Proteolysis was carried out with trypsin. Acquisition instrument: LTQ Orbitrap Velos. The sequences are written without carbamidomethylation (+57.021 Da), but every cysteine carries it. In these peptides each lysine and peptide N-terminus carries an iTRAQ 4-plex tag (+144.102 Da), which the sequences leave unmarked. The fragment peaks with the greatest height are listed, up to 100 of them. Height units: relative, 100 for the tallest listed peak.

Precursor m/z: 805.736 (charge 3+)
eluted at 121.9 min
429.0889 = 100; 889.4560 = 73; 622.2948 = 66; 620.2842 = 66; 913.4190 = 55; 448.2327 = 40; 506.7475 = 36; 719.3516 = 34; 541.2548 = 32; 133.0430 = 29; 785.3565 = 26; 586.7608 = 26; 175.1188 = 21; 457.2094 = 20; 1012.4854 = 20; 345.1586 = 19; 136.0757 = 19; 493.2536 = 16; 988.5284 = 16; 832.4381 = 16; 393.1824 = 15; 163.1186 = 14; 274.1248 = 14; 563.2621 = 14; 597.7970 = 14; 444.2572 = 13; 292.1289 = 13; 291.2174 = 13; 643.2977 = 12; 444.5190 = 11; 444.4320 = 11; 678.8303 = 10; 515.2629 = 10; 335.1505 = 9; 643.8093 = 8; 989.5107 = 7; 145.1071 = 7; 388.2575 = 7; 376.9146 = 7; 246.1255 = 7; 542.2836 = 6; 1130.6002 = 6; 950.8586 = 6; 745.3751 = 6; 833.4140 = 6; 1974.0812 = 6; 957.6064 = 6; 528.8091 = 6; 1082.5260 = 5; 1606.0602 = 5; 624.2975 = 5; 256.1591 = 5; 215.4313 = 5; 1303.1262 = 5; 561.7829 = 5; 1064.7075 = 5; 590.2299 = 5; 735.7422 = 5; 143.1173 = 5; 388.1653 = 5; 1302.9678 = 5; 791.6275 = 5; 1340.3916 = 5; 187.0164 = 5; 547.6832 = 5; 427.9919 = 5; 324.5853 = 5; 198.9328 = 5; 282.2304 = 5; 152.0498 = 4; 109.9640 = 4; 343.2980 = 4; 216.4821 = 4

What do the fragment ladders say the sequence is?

A precursor at m/z 805.736 with charge 3+ means a neutral mass of 2414.186 Da.

y ions read from the C-terminal end; the starting point is water plus a proton (19.018):
y1 175.1188: +156.1010 = R
y2 335.1505: +160.0317 = C(+57.02)
y3 448.2327: +113.0822 = L/I
y4 563.2621: +115.0294 = D
y5 620.2842: +57.0221 = G
y6 719.3516: +99.0674 = V
y7 832.4381: +113.0865 = L/I
y8 889.4560: +57.0179 = G
y9 988.5284: +99.0724 = V
y11 1130.6002: +142.0718 = tentatively A + A
Delta (MH+ - last y): 1284.59 = an unread stretch

b ions, from the N-terminus, starting at a proton (1.007):
b 493.2536: +492.2463 = an unread stretch
b 622.2948: +129.0412 = E
b 785.3565: +163.0617 = Y
b 913.4190: +128.0625 = Q
b 1012.4854: +99.0664 = V

From b 1012.4854, y 1130.6002 and the neutral mass: 273.12 = tentatively C(+57.02) + L/I, or S + W, order unknown

Partial sequence: [gap 492.2463]EYQV[gap 273.12][gap 142.0718]VGLVGDLCR. L = Leu or Ile.

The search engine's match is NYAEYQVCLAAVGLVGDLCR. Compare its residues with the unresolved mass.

[iTRAQ4plex]-NYA accounts for the 492.2463 gap (calc. 492.245).
C[Carbamidomethyl]L accounts for the 273.12 gap (calc. 273.115).
AA accounts for the 142.0718 gap (calc. 142.074).
Calculated mass 2414.184 Da; observed 2414.186 Da.

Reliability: 0.99
Fragment ions: 175.12 [y1]; 335.15 [y2]; 448.23 [y3]; 563.26 [y4]; 620.28 [y5]; 719.35 [y6]; 832.44 [y7]; 889.46 [y8]; 988.53 [y9]; 1130.60 [y11]; 493.25 [b3]; 622.29 [b4]; 785.36 [b5]; 913.42 [b6]; 1012.49 [b7]; 246.13 [CL-CO internal]; 274.12 [CL internal]; 292.13 [YQ internal]; 345.16 [CLA internal]; 388.17 [QVC internal]; 133.04 [immonium C(cam)]; 136.08 [immonium Y]